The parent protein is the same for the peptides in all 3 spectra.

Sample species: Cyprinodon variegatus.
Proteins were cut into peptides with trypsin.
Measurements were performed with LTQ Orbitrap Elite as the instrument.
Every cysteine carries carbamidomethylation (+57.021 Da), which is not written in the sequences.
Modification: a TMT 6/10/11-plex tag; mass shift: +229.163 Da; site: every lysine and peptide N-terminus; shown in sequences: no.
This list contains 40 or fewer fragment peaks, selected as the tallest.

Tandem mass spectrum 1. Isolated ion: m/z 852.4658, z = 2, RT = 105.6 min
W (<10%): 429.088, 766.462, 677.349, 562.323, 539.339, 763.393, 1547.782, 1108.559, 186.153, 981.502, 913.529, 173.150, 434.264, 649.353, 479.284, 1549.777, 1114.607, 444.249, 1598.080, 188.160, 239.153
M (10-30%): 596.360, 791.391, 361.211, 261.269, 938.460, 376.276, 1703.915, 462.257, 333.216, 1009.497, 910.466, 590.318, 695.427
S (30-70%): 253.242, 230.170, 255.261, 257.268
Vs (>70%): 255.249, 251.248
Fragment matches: y1 (376.276); y2 (539.339); y3 (596.360); y4 (695.427); y5 (766.462); y6 (913.529); y8 (1114.607); b1 (361.211); b2 (462.257); b3 (590.318); b4 (677.349); b5 (791.391); b6 (938.460); b7 (1009.497); b8 (1108.559); b2-H2O (444.249); a1 (333.216); a2 (434.264); a3 (562.323); a4 (649.353); a5 (763.393); a6 (910.466); a7 (981.502); precursor (1703.915); cleaved tag (230.170)
ID: MTQSNFAVGYK
Est. probability: 99%

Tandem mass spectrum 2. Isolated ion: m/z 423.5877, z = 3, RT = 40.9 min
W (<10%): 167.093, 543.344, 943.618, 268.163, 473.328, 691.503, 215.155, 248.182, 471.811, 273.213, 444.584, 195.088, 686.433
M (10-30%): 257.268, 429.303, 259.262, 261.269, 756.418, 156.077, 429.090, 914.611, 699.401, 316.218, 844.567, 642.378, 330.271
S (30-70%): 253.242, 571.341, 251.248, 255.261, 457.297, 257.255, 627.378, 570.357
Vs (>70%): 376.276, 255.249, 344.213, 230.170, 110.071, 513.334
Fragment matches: y1 (376.276); y2 (513.334); y3 (570.357); y4 (627.378); b1 (344.213); b2 (457.297); b3 (571.341); b4 (642.378); b5 (699.401); b6 (756.418); a1 (316.218); a2 (429.303); a3 (543.344); internal-GH-CO (167.093); internal-GH (195.088); imm. H (110.071); cleaved tag (230.170)
ID: NINAGGHK
Est. probability: 99%

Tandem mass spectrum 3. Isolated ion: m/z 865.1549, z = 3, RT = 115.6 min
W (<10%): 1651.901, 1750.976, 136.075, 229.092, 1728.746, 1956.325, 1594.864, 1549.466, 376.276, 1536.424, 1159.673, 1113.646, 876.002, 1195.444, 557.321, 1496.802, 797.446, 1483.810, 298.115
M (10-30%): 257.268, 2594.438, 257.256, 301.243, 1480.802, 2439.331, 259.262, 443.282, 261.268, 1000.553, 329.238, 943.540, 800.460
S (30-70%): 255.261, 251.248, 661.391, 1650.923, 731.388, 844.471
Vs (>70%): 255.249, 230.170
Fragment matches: y1 (376.276); y4 (661.391); y8 (1159.673); y11 (1480.802); y12^2+ (797.446); y13 (1650.923); b1 (329.238); b2 (443.282); b3 (557.321); b5 (731.388); b6 (844.471); b7 (943.540); b8 (1000.553); b9 (1113.646); y5-NH3 (800.460); a1 (301.243); imm. Y (136.075); cleaved tag (230.170)
ID: VNNSSLVGIGYTQTLRPGMK
Est. probability: 99%

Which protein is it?
Non-selective voltage-gated ion channel VDAC2 (A0A3Q2G6M1).

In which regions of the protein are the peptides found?
MTQSNFAVGYK (164-174), VNNSSLVGIGYTQTLRPGMK (237-256), NINAGGHK (267-274).

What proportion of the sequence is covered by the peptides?
That is 39 of 283 residues, so 14%.